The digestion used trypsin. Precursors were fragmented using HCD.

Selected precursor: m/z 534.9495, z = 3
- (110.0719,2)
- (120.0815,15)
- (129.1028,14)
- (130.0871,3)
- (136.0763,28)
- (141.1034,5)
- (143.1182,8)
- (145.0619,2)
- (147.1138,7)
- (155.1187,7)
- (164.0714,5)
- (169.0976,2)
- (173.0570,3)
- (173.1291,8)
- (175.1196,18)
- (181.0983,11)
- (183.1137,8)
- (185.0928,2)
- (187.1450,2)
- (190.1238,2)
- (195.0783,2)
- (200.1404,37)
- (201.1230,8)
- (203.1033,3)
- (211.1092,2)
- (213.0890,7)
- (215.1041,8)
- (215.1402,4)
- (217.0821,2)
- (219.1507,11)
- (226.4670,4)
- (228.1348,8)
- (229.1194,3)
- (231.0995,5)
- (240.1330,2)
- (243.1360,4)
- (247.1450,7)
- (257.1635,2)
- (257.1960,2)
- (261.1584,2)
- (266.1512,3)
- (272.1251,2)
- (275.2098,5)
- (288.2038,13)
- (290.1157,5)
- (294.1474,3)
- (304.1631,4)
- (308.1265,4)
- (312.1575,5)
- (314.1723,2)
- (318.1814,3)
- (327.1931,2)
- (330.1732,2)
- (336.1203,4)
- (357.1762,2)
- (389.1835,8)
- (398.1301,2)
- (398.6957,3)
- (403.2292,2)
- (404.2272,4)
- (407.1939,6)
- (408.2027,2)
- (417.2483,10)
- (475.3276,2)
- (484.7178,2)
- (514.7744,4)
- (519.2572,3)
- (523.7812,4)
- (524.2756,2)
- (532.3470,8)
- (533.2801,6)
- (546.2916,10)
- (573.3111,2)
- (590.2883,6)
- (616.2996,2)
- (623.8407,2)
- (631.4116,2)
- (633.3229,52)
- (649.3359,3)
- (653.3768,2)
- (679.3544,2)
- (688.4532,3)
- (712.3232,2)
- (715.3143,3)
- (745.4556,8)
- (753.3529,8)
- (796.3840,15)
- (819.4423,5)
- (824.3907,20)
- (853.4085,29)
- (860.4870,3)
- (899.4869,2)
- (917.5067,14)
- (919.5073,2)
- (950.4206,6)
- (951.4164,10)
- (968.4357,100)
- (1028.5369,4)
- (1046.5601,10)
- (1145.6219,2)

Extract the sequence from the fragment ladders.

The precursor has m/z 534.9495 and charge 3+, which gives a neutral mass of 1601.827 Da.

y series | from C-terminus | start H2O + H+ (19.018):
y1 147.1138: +128.0960 = K
y2 275.2098: +128.0960 = K
y4 475.3276: +200.1178 = a mass that would fit L/I + S, or T + V
y5 532.3470: +57.0194 = G
y6 631.4116: +99.0646 = V
y 745.4556: +114.0440 = a mass that would fit N, or G + G
y 860.4870: +115.0314 = D
y 917.5067: +57.0197 = G
y 1046.5601: +129.0534 = E
y 1145.6219: +99.0618 = V
Between the last y ion and the whole peptide (MH+): 457.21 = residues left unassigned

b fragments, read from the N-terminus, starting with one proton (1.007):
b2 228.1348: +227.1275 = a mass that would fit A + R, or L/I + N, or Q + V
b3 357.1762: +129.0414 = E

Joining the ladders at b 357.1762 and y 1145.6219: 101.04 = T

Combined: [gap 227.1275]ETVEGD[gap 114.0440]VG[gap 200.1178]KK. These steps give only the mass of each gap.

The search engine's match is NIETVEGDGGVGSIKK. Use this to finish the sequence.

NI weighs 227.127, for the gap of 227.1275.
GG weighs 114.043, for the gap of 114.0440.
SI weighs 200.116, for the gap of 200.1178.
Peptide mass: 1601.826 Da (calculated).

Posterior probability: 0.99
Peak annotations: a2 at 200.14, y10 at 917.51, y1-H2O at 129.10, y11 at 1046.56, b2 at 228.13, y8 at 745.46, y5 at 532.35, y1 at 147.11, y2 at 275.21, y11-H2O^2+ at 514.77, y11-H2O at 1028.54, y11^2+ at 523.78, y9 at 860.49, y1-NH3 at 130.09, y14-H2O^2+ at 679.35, b2-NH3 at 211.11, y12 at 1145.62, b3 at 357.18, y10-H2O at 899.49, y13^2+ at 623.84, y2-H2O at 257.20, y6 at 631.41, y4 at 475.33, y12^2+ at 573.31
Apparently also in the isolation window: VFAYADTQR [z=2] - y1 at 175.12, b2 at 247.15, b3 at 318.18, y3 at 404.23, y4 at 519.26, y5 at 590.29, y6 at 753.35, y7 at 824.39